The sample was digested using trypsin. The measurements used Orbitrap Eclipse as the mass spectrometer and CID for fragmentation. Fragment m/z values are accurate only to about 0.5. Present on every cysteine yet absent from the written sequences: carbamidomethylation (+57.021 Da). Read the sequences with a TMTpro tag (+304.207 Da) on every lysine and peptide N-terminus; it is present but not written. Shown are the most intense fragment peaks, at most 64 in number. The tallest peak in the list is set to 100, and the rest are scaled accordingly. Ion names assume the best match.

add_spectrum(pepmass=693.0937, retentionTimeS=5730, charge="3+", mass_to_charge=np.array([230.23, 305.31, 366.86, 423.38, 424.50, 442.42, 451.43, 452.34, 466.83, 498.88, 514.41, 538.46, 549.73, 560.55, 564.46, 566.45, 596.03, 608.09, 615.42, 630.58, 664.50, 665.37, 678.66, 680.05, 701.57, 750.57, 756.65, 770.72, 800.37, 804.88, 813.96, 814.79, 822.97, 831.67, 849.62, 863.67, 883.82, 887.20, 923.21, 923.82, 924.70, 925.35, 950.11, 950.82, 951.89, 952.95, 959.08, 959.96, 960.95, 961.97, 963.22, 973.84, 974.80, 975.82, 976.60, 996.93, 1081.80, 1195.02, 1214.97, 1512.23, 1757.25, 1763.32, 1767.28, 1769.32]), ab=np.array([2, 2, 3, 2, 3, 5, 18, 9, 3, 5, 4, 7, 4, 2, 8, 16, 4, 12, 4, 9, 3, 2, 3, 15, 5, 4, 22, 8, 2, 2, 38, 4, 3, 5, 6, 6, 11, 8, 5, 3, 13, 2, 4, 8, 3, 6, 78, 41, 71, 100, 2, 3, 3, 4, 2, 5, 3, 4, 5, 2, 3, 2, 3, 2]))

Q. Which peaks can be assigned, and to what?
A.
ion	m/z
b(5)-H2O^2+	423.38
a(1)	424.50
y(2)^2+	442.42
y(1)	451.43
a(2)	538.46
b(2)	566.45
y(5)^2+	608.09
y(6)^2+	664.50
b(4)	750.57
y(8)^2+	756.65
y(9)^2+ or b(9)^2+	813.96
b(5)	863.67
y(2)	883.82
b(6)	950.82
b(6) iso1	951.89
y(3)	996.93
b(7)	1081.80
y(5)	1214.97
y(8)	1512.23

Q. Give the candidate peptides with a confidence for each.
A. FNPSISMIKK
Confidence: 99%
Runners-up: -

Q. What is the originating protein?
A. Cullin-2 (CUL2, Q13617), residues 711 to 720.

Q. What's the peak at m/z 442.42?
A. That's y(2)^2+ at m/z 442.42, in other words the last 2 residues (KK), charge 2+.